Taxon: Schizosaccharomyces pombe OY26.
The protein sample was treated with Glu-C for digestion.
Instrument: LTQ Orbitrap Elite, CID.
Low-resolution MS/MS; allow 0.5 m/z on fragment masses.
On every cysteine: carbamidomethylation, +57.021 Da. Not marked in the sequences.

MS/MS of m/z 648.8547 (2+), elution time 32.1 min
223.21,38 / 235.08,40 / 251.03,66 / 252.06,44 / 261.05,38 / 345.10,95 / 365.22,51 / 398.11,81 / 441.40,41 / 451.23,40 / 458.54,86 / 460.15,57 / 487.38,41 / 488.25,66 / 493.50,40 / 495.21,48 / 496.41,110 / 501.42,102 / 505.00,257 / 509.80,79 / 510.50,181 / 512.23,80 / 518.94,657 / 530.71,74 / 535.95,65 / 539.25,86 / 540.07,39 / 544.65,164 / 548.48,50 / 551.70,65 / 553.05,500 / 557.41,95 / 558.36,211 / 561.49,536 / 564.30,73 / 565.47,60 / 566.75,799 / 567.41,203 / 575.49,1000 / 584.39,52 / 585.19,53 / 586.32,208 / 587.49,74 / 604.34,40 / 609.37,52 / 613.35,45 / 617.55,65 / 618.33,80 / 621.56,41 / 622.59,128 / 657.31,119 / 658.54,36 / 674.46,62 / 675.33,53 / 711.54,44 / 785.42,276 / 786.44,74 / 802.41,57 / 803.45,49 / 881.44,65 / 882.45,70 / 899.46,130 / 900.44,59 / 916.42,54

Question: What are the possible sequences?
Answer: TSRIQAKNHLE, almost certain

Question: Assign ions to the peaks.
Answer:
y2: 261.05
b3: 345.10
y3: 398.11
y4-NH3: 495.21
y4: 512.23
b9^2: 518.94
b10^2: 575.49
b5: 586.32
b5 M+1: 587.49
b6: 657.31
b7: 785.42
b7 M+1: 786.44
b8-H2O: 881.44
b8-NH3: 882.45
b8: 899.46
b8 M+1: 900.44